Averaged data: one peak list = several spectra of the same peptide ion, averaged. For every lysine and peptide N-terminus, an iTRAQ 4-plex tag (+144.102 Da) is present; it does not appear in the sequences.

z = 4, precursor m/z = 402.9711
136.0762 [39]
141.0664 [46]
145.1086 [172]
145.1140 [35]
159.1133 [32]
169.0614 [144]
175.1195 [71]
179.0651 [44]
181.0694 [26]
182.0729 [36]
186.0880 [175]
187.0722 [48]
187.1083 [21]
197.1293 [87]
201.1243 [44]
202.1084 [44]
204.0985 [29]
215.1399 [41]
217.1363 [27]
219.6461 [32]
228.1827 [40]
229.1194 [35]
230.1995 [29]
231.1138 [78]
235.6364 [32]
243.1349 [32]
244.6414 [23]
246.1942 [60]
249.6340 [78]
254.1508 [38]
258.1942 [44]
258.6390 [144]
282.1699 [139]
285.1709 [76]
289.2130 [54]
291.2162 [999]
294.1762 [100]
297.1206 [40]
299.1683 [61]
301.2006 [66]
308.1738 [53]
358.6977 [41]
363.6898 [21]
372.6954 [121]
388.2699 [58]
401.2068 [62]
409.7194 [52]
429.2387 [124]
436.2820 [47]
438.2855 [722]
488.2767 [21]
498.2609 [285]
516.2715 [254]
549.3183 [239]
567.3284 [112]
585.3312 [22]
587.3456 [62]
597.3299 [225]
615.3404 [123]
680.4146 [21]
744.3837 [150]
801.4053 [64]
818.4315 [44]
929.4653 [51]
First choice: HFSVEGQLEFK
Posterior probability: 99%
Chemical formula: C69[13C]6H113N17[15N]2O20
Bonds covered: 10 of 10
Fragment assignments: [(291.22, "y1"), (438.29, "y2"), (219.65, "y2²⁺"), (567.33, "y3"), (680.41, "y4"), (282.17, "b1"), (429.24, "b2"), (516.27, "b3"), (258.64, "b3²⁺"), (615.34, "b4"), (308.17, "b4²⁺"), (744.38, "b5"), (372.70, "b5²⁺"), (801.41, "b6"), (401.21, "b6²⁺"), (929.47, "b7"), (549.32, "y3-H2O"), (498.26, "b3-H2O"), (249.63, "b3-H2O²⁺"), (597.33, "b4-H2O"), (299.17, "b4-H2O²⁺"), (363.69, "b5-H2O²⁺"), (488.28, "a3"), (587.35, "a4"), (159.11, "internal-SV-CO"), (169.06, "internal-EG-H2O"), (186.09, "internal-GQ"), (187.07, "internal-EG"), (187.11, "internal-SV"), (201.12, "internal-VE-CO"), (215.14, "internal-LE-CO"), (229.12, "internal-VE"), (243.13, "internal-LE"), (145.11, "tag ion")]

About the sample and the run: This one is from Plasmodium falciparum. Fragmentation was done with HCD.